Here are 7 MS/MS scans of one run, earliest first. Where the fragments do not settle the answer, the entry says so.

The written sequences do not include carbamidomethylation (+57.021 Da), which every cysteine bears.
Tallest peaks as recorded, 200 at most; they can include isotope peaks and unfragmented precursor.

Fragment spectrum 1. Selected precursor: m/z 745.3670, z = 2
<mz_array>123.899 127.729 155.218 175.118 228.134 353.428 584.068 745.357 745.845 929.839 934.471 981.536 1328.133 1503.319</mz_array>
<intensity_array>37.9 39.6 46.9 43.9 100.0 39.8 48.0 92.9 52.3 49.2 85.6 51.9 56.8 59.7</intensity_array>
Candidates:
1. VQEAQANTESEKR	toss-up
Precursor neutral mass: 1488.719 Da
Peak assignments: 175.118 y1, 228.134 b2, 934.471 y8

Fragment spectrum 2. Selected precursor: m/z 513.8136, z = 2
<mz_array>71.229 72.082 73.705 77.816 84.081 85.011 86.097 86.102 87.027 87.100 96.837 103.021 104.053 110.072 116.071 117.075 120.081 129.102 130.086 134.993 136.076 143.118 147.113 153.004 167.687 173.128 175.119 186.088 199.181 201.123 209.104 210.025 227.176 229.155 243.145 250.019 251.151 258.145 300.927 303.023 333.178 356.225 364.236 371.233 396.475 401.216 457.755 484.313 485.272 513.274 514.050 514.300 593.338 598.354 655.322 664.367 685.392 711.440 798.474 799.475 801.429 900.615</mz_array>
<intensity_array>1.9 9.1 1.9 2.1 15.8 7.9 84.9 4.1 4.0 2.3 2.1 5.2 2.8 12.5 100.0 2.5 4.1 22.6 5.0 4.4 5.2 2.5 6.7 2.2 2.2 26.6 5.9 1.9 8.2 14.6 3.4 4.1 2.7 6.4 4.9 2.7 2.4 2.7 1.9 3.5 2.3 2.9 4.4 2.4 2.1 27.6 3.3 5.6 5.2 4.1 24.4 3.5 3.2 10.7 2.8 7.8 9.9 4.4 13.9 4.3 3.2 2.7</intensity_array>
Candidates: unknown
Precursor neutral mass: 1025.613 Da

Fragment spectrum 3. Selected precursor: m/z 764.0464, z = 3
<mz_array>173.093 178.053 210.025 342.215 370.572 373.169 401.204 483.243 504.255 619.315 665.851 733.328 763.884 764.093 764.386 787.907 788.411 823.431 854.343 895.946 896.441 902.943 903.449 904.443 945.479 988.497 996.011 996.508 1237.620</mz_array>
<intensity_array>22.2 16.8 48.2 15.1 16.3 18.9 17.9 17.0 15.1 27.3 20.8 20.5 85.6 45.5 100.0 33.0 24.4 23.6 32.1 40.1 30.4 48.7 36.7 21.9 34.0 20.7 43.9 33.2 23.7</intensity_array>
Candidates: unidentified
Precursor neutral mass: 2289.117 Da

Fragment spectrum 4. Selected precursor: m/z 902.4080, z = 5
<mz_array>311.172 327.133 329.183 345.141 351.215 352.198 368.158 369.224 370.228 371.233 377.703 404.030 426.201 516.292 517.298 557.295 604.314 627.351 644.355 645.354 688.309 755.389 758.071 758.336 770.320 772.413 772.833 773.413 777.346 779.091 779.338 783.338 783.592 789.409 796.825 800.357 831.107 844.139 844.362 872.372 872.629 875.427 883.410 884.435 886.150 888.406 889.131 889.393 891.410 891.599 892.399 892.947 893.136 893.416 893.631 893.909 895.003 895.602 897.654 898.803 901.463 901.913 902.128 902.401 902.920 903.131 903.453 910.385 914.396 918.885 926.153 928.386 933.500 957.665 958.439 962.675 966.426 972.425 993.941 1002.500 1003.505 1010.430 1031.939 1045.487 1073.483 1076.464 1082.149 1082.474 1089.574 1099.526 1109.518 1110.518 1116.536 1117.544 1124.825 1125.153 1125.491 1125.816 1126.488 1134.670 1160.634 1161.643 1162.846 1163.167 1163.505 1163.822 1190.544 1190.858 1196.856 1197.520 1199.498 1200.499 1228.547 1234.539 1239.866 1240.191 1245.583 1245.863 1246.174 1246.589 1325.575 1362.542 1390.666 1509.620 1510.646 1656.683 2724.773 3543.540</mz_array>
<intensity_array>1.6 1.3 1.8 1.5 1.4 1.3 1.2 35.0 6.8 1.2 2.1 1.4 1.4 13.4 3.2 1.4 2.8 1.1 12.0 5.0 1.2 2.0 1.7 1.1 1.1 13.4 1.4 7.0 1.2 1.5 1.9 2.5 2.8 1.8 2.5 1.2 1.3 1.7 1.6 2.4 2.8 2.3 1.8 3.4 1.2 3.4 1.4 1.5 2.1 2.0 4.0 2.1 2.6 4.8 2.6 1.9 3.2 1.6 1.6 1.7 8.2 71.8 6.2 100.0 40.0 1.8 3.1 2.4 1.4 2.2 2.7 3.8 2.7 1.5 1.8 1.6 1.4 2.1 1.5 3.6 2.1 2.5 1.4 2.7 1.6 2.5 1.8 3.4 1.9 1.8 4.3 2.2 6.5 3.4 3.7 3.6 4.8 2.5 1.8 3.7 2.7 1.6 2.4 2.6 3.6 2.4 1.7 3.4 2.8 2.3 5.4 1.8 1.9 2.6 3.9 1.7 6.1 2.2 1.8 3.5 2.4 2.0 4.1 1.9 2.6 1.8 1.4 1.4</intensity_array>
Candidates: unassigned
Precursor neutral mass: 4507.004 Da

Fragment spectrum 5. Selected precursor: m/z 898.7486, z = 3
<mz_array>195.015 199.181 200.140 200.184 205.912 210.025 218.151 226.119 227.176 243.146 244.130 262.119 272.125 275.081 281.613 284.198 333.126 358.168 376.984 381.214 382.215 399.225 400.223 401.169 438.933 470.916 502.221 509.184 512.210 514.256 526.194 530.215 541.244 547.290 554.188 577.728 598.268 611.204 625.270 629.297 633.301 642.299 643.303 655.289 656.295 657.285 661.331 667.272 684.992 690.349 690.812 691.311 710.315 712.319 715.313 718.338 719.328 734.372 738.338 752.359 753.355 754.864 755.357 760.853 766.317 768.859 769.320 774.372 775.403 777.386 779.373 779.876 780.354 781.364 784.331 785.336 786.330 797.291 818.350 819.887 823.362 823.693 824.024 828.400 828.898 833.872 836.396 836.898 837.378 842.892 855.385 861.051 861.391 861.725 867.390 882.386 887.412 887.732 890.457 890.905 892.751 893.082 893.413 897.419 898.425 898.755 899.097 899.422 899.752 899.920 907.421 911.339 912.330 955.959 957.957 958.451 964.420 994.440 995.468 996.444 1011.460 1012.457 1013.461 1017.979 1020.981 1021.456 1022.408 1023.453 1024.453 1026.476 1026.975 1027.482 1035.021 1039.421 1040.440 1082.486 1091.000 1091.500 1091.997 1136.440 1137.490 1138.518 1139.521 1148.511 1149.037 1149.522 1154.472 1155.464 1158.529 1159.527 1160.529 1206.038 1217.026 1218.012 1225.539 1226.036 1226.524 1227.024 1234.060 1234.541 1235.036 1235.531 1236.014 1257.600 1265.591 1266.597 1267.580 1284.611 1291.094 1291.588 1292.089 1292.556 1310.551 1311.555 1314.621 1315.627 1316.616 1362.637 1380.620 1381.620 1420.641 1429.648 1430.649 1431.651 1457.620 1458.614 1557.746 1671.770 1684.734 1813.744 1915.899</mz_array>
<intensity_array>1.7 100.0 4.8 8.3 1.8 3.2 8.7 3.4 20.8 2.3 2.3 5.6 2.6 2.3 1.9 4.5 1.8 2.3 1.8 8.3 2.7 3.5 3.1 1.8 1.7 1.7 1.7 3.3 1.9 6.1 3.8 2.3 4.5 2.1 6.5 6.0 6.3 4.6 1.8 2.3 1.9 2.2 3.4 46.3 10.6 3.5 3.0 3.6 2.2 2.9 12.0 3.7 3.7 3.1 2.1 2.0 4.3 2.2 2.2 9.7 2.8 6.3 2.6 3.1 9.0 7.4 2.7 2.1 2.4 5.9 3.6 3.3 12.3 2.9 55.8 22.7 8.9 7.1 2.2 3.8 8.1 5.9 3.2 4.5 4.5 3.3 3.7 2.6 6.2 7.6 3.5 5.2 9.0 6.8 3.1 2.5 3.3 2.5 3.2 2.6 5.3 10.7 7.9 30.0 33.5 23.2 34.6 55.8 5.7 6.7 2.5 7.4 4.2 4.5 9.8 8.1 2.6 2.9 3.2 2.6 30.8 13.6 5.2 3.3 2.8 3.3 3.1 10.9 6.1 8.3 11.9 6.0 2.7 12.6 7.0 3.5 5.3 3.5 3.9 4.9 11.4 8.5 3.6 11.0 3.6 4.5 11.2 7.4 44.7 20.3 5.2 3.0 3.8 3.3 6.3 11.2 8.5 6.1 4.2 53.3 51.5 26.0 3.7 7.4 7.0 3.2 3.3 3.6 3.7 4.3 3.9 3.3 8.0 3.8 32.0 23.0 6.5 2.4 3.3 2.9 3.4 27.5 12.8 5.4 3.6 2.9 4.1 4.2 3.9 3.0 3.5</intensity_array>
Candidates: unknown
Precursor neutral mass: 2693.224 Da

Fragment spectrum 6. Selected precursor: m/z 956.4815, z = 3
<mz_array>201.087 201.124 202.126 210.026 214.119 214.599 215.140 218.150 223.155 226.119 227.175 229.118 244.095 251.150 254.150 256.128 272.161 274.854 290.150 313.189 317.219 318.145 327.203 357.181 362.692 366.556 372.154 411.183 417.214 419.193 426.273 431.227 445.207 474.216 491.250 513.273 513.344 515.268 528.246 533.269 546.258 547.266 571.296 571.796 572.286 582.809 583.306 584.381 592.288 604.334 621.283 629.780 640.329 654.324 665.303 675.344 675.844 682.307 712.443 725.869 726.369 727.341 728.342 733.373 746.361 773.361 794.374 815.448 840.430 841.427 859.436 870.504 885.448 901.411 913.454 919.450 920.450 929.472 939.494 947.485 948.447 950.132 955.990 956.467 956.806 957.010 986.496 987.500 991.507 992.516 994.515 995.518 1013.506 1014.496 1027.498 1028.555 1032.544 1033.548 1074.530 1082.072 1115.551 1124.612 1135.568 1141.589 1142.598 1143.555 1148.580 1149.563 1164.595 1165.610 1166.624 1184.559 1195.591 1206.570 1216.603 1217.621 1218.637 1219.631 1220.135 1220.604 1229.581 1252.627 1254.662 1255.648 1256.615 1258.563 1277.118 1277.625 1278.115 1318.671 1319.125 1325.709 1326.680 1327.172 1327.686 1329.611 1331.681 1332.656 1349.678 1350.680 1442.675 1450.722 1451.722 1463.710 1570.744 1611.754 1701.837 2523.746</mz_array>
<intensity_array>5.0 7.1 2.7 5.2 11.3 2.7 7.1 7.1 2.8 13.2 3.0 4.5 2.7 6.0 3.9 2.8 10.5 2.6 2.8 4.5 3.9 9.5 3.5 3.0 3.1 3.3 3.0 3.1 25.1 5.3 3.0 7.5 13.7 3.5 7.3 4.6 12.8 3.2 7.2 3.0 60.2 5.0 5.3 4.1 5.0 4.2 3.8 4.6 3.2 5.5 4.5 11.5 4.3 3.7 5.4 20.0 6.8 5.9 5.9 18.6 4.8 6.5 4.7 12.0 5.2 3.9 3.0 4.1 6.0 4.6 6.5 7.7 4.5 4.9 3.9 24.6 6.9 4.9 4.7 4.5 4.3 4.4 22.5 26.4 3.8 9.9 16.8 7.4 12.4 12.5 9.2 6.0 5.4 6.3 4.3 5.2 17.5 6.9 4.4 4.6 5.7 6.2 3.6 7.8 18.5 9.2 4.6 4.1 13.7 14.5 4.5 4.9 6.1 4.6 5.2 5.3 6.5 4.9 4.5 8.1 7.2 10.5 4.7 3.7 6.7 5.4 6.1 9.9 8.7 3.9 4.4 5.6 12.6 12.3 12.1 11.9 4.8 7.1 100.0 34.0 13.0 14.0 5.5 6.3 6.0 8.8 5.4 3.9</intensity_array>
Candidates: unassigned
Precursor neutral mass: 2866.423 Da
A peptide near this m/z would explain some peaks: HLGGFPISGQFLACTNPQVIEQHDAK/3 at m/z 955.48, with 218.150 y2, 251.150 b2, 727.341 y6, 939.494 y8, 994.515 b10, 1164.595 y10, 1254.662 b12

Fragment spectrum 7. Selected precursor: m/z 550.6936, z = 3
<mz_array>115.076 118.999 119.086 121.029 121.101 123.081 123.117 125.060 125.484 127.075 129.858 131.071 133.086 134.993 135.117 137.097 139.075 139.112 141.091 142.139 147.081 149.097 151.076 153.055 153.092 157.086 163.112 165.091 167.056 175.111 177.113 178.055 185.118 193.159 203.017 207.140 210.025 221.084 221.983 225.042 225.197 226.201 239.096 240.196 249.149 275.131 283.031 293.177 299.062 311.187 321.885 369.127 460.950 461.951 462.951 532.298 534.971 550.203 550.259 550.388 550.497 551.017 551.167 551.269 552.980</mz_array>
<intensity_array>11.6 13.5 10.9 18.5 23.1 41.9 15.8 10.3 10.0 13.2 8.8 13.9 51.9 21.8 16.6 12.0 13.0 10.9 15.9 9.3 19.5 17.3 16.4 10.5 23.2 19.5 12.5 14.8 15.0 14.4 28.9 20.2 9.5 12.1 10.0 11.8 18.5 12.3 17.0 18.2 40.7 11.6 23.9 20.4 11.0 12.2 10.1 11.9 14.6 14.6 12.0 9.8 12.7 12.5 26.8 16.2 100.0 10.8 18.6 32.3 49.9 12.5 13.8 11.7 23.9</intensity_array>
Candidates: unassigned
Precursor neutral mass: 1649.059 Da

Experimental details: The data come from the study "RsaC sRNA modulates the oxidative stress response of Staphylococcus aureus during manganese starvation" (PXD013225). Species of origin: Staphylococcus aureus. Sample details: material: cytoplasmic proteins; method: label-free nanoLC-MS/MS. The enzyme used for digestion was trypsin.